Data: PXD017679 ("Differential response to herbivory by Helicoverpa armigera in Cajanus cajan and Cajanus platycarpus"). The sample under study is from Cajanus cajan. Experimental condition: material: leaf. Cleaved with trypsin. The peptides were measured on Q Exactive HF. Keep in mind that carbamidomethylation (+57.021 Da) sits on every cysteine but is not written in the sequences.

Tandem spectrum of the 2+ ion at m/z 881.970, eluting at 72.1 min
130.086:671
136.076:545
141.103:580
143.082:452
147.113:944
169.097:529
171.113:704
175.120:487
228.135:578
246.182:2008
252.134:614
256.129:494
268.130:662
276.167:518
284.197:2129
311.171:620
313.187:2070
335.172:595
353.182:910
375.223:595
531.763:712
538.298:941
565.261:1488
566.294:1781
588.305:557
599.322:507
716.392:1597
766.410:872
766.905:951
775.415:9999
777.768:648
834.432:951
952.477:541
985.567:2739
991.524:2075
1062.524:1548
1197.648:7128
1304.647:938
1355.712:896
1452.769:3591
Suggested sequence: AAAPPGTPDGLVNNLEVK
P(correct): 99%
Modifications: none | Theoretical neutral mass: 1761.9261 Da | Share of listed intensity explained: 74% | Bond coverage: 10 of 17 | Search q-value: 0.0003 | From protein: Protein fluG (KK1_006408, A0A151U3F1) | Species: Cajanus cajan | Stretches of unproven order: G6-T7, P8-D9, G10-V12, N13-L15
Annotated peaks: 147.113 y1, 246.182 y2, 375.223 y3, 716.392 y6, 985.567 y9, 1197.648 y11, 599.322 y11++, 1355.712 y13, 1452.769 y14, 775.415 y15++, 143.082 b2, 311.171 b4, 566.294 b7, 130.086 y1-NH3, 766.410 y15-H2O++, 766.905 y15-NH3++, 538.298 a7, 141.103 internal-AP-CO, 169.097 internal-AP, 171.113 internal-GL, 228.135 internal-NL, 252.134 internal-PPG, 256.129 internal-PGT, 353.182 internal-PPGT, 565.261 internal-PPGTPD